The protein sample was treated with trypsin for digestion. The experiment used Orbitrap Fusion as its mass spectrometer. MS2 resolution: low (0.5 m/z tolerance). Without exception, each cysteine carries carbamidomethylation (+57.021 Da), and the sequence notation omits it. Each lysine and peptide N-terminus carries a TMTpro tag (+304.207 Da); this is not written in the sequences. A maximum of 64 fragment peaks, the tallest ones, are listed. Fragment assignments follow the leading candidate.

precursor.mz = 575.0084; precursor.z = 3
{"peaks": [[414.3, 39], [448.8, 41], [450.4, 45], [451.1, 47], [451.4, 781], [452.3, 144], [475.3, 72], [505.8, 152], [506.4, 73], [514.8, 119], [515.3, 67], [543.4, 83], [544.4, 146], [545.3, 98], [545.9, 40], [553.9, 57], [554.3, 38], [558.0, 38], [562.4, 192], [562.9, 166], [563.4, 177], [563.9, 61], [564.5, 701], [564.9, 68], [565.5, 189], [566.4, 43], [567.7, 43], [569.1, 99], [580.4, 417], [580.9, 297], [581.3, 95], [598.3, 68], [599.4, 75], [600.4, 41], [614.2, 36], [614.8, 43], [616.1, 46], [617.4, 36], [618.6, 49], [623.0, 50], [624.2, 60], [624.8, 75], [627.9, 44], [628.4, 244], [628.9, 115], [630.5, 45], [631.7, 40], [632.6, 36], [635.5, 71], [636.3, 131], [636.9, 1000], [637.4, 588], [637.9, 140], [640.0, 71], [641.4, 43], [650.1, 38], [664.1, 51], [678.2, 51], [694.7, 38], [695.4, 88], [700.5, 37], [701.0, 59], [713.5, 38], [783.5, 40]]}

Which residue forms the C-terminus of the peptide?
Lysine, written K.

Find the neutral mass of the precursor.
It comes to 1722.003 Da, via (m/z − 1.00728) × 3.

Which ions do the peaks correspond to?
[(451.4, "y1 +K"), (564.5, "y2 +L"), (695.4, "y3 +M"), (562.4, "b3 +AVS"), (514.8, "b8++"), (580.4, "b9++ +M"), (636.9, "b10++ +L"), (544.4, "b3-H2O"), (505.8, "b8-H2O++"), (569.1, "precursor-H2O+++"), (452.3, "y1 13C")]

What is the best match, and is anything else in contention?
AVSPPASNMLK (firm)

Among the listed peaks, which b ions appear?
b3, b8, b9 and b10.

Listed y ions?
y1, y2 and y3.